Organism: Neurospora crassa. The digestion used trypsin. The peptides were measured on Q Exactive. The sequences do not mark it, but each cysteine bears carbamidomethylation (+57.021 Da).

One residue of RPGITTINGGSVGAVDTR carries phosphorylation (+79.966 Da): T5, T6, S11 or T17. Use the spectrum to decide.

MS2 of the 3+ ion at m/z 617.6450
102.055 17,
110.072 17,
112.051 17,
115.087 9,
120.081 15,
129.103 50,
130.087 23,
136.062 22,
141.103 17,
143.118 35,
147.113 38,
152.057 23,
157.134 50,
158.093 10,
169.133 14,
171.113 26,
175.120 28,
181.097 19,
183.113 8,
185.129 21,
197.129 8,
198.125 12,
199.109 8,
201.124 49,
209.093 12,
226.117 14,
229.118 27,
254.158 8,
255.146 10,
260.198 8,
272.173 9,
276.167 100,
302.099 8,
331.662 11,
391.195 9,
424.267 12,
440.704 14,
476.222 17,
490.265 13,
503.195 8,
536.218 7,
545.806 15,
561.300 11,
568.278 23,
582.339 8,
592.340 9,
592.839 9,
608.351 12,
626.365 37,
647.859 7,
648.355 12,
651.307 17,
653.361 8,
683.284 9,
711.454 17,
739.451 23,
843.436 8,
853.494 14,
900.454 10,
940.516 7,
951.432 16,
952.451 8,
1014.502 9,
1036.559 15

The modification resides on S11; written in full, RPGITTINGGS(ph)VGAVDTR. b6 at 626.365, b7 at 739.451 and b8 at 853.494 can be explained by S11 but not by T6. Ion(s) b6 at 626.365, b7 at 739.451 and b8 at 853.494: match for S11, no match for T5. On the basis of y2 at 276.167, y4 at 490.265 and y5 at 561.300, the site that fits is S11, not T17.

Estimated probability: 99%
Interpreted peaks: 175.120 y1, 276.167 y2, 391.195 y3, 490.265 y4, 561.300 y5, 254.158 b2, 424.267 b4, 626.365 b6, 739.451 b7, 853.494 b8, 158.093 y1-NH3, 843.436 y9-H3PO4, 900.454 y10-H3PO4, 1014.502 y11-H3PO4, 608.351 b6-H2O, 1036.559 b11-H3PO4, 711.454 a7